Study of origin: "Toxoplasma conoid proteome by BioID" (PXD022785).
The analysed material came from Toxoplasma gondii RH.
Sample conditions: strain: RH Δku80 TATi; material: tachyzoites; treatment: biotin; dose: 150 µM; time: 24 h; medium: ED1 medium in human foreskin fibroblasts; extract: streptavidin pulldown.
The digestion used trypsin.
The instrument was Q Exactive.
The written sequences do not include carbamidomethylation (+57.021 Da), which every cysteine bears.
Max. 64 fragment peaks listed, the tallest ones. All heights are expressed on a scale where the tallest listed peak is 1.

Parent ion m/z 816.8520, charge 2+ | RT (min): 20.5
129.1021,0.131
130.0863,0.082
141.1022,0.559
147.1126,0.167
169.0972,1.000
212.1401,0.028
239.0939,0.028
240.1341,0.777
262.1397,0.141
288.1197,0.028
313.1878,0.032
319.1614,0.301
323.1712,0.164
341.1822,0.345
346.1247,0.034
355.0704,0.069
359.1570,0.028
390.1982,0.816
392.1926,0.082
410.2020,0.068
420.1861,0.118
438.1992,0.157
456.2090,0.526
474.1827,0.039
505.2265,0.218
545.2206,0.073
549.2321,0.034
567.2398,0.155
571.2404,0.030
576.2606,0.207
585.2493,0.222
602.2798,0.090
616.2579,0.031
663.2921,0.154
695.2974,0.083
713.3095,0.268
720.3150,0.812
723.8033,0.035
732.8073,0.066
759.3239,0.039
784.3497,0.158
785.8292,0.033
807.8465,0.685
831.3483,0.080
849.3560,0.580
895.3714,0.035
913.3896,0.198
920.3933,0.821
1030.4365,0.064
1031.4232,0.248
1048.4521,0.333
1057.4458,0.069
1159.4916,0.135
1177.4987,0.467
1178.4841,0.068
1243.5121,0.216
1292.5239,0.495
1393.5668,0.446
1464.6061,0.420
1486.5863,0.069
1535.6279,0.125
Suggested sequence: PAATDEQAEGSADAGDK [almost certain, 99%]
Backbone bonds with an ion: 15 of 16
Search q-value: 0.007
Protein match: Alveolin domain containing intermediate filament IMC6 (BN1205_087265, A0A0F7UR59)
Protein's organism: Toxoplasma gondii
Order not fixed by the main ion series: P1-A2
Ions assigned: 169.0972 (b2), 920.3933 (y10), 390.1982 (y4), 720.3150 (y8), 240.1341 (b3), 807.8465 (parent-H2O²⁺), 849.3560 (y9), 141.1022 (a2), 456.2090 (b5), 1292.5239 (y13), 1177.4987 (y12), 1393.5668 (y14), 1464.6061 (y15), 341.1822 (b4), 1048.4521 (y11), 319.1614 (y3), 713.3095 (b7), 1031.4232 (y11-NH3), 585.2493 (b6), 505.2265 (y5), 1243.5121 (b13), 576.2606 (y6), 913.3896 (b9), 147.1126 (y1), 323.1712 (b4-H2O), 784.3497 (b8), 438.1992 (b5-H2O), 567.2398 (b6-H2O), 663.2921 (y7), 262.1397 (y2), 1159.4916 (y12-H2O), 129.1021 (y1-H2O), 695.2974 (b7-H2O), 130.0863 (y1-NH3), 831.3483 (y9-H2O), 1057.4458 (b11), 1486.5863 (b16), 732.8073 (y15²⁺), 1030.4365 (y11-H2O), 474.1827 (int. TDEQ), 759.3239 (y16-H2O²⁺), 895.3714 (b9-H2O), 723.8033 (y15-H2O²⁺), 346.1247 (int. TDE), 313.1878 (a4), 212.1401 (a3), 288.1197 (int. ATD), 359.1570 (int. AATD)